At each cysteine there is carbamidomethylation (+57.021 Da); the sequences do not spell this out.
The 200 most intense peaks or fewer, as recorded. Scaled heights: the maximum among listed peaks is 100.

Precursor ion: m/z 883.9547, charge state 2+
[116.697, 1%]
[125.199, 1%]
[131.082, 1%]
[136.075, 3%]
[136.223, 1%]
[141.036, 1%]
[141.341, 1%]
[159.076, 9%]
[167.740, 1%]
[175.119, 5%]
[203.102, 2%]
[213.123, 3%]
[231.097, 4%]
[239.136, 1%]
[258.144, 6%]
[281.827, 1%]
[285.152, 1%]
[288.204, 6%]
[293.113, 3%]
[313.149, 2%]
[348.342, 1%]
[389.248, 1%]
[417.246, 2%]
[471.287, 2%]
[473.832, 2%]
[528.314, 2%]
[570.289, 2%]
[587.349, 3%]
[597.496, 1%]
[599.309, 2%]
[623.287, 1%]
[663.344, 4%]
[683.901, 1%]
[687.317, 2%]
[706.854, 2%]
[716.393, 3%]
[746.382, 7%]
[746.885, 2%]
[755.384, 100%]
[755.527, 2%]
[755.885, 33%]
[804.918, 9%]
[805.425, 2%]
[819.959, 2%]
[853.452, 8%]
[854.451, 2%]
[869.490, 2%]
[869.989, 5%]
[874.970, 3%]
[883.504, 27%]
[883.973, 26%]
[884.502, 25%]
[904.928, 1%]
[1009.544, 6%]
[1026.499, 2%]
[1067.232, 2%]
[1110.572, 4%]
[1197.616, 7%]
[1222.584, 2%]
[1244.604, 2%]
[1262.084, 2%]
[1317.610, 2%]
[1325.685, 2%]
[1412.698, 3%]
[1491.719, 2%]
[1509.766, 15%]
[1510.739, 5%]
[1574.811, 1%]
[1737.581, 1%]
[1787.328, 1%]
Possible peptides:
1) SAVPSGASTGVHEAVELR: 0.99
Elemental formula: C74H123N23O27
Calculated mass: 1765.8959 Da
Matched intensity: 61%
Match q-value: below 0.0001
Observed mass: 1765.895 Da
What each peak is: 131.08 a2, 159.08 b2, 175.12 y1, 258.14 b3, 288.20 y2, 313.15 internal-PSGA, 417.25 y3, 570.29 b7, 587.35 y5, 599.31 y11^2+, 663.34 y13^2+, 706.85 y14^2+, 716.39 y6, 746.38 y15-H2O^2+, 746.89 y15-H2O^2+ iso1, 755.38 y15^2+, 755.89 y15^2+ iso1, 804.92 y16^2+, 805.43 y16^2+ iso1, 853.45 y7, 854.45 y7 iso1, 1009.54 y9, 1110.57 y10, 1197.62 y11, 1325.69 y13, 1412.70 y14, 1509.77 y15

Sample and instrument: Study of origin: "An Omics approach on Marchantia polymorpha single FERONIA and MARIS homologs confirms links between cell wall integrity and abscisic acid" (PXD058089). Sample species: Marchantia polymorpha. Protein cleavage by trypsin. Tandem mass spectra were obtained on Q Exactive Plus by means of HCD fragmentation.